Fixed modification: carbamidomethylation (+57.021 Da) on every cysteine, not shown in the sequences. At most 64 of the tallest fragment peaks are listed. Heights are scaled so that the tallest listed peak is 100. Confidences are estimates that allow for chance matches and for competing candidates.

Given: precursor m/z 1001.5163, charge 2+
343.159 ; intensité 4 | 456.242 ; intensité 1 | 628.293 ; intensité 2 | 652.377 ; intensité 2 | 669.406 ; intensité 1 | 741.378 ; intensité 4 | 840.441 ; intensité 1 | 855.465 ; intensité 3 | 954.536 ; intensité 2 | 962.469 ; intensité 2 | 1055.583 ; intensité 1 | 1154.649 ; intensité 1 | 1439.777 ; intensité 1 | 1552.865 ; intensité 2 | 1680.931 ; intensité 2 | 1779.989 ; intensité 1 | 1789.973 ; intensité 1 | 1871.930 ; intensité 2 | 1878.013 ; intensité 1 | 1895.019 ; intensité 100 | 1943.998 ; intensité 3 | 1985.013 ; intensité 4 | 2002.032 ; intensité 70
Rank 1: DVQIGDIVTVGECRP[+15.9949]LSK [long shot, 35%]
Peaks accounted for: 343.159 [b3], 456.242 [b4], 628.293 [b6], 741.378 [b7], 840.441 [b8], 962.469 [y8]

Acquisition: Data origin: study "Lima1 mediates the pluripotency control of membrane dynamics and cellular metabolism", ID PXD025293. organism=Mus musculus. Experimental condition: treatment: proximity-dependent biotinylation of Lima1 interactors; extract: anti-biotin antibody enrichment of biotinylated peptides. Proteins were proteolysed with trypsin. Which instrument? timsTOF Pro. Note that fragments of known charge are reported as if singly charged.